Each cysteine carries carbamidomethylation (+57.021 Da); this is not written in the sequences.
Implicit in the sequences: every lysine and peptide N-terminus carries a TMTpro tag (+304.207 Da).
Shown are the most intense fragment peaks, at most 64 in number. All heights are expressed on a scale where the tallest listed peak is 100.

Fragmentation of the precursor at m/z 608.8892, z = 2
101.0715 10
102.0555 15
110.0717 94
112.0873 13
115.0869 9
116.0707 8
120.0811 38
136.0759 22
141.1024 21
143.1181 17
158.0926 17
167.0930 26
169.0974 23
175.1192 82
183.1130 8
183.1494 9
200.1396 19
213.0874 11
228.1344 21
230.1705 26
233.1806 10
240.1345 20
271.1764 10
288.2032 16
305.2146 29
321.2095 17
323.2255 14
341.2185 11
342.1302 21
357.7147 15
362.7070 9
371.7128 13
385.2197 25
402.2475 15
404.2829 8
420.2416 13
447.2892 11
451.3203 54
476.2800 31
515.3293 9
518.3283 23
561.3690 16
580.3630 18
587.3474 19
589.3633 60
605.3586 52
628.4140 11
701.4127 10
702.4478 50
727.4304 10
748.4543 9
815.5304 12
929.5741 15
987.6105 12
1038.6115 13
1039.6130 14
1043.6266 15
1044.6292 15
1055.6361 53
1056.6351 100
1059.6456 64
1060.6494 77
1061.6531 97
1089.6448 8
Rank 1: GNLLINIR (confident)
Modified residues: only the fixed ones | Elemental formula: C48[13C]7H98N14[15N]2O14 | Error: +1.2 ppm | Intensity explained: 26% | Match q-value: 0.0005 | From protein: Insulin-like growth factor 1 receptor (IGF1R, P08069) | Residues: 358-365
Fragment assignments:
101.0715 10 none
102.0555 15 none
110.0717 94 none
112.0873 13 imm. R-NH3
115.0869 9 none
116.0707 8 none
120.0811 38 none
136.0759 22 none
141.1024 21 none
143.1181 17 none
158.0926 17 y1-NH3
167.0930 26 none
169.0974 23 none
175.1192 82 y1
183.1130 8 none
183.1494 9 none
200.1396 19 none
213.0874 11 none
228.1344 21 none
230.1705 26 none
233.1806 10 none
240.1345 20 none
271.1764 10 y2-NH3
288.2032 16 y2
305.2146 29 tag ion
321.2095 17 none
323.2255 14 none
341.2185 11 int. NLL
342.1302 21 none
357.7147 15 none
362.7070 9 none
371.7128 13 none
385.2197 25 y3-NH3
402.2475 15 y3
404.2829 8 none
420.2416 13 none
447.2892 11 none
451.3203 54 none
476.2800 31 b2
515.3293 9 y4
518.3283 23 none
561.3690 16 a3
580.3630 18 none
587.3474 19 none
589.3633 60 b3
605.3586 52 none
628.4140 11 y5
701.4127 10 none
702.4478 50 b4
727.4304 10 none
748.4543 9 none
815.5304 12 b5
929.5741 15 b6
987.6105 12 none
1038.6115 13 none
1039.6130 14 none
1043.6266 15 none
1044.6292 15 none
1055.6361 53 none
1056.6351 100 none
1059.6456 64 none
1060.6494 77 none
1061.6531 97 none
1089.6448 8 none

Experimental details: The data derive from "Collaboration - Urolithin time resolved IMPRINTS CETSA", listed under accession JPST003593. Sample source (organism): Homo sapiens. Time-resolved IMPRINTS-CETSA was used to profile changes in protein thermal stability and abundance in HEK293 cells treated with urolithin. Cells from three biological replicates treated with DMSO or urolithin for 30 min, 2 h, 6 h and 12 h were heated and multiplexed with TMT16 labels, and each multiplex was fractionated before LC-MS. Experimental condition: strain: HEK293; material: cells; fraction: 18. Enzyme: trypsin. Spectra were recorded on Q Exactive using HCD fragmentation.